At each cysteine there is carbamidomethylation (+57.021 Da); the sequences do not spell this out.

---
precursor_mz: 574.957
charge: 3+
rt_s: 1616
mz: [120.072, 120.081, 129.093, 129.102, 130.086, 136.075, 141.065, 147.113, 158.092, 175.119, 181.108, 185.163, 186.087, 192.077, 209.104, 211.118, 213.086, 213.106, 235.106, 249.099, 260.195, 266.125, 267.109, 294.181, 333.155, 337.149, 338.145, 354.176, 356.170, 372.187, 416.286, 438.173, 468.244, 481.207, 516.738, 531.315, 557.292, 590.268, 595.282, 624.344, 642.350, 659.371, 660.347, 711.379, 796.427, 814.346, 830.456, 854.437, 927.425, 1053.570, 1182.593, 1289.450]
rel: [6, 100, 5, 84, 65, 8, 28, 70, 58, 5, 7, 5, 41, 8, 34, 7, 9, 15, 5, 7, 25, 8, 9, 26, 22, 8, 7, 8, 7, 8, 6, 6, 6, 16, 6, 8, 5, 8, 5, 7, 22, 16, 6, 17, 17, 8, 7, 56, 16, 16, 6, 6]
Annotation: 147.113: y1 +K, 260.195: y2 +L, 416.286: y4 +GV, 531.315: y5 +D, 659.371: y6 +Q, 796.427: y7 +H, 1053.570: y10 +SGI, 1182.593: y11 +E, 660.347: y12++ +H, 186.087: b2 +NA, 333.155: b3 +F, 814.346: b8, 927.425: b9 +I, 129.102: y1-H2O, 130.086: y1-NH3, 642.350: y6-NH3, 158.092: a2, 181.108: int AH-CO, 209.104: int AH, 249.099: int HE-H2O, 266.125: int HQ, 267.109: int HE, 338.145: int AHE, 356.170: int FAH, 438.173: int HQDG, 120.081: immonium F
What it could be:
1. NAFAHESGIHQDGVLK, high
PTMs: none | Calculated mass: 1721.8485 Da | Explained intensity: 70% | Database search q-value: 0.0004 | Measured neutral mass: 1721.849 Da | Residues whose order the peaks leave open: N1-A2, S7-G8, G13-V14

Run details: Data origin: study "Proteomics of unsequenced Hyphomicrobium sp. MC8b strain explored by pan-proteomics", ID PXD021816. The sample derives from Hyphomicrobium sp. MC8b. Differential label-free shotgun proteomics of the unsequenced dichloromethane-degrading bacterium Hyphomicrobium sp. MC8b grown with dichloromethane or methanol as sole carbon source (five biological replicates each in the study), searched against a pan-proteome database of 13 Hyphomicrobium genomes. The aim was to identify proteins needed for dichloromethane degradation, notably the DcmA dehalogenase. Sample conditions: strain: MC8b; material: cells; medium: mineral minimal medium; time: exponential phase; genome: PRJEB40967. The digesting enzyme was trypsin. Source instrument: Q Exactive HF.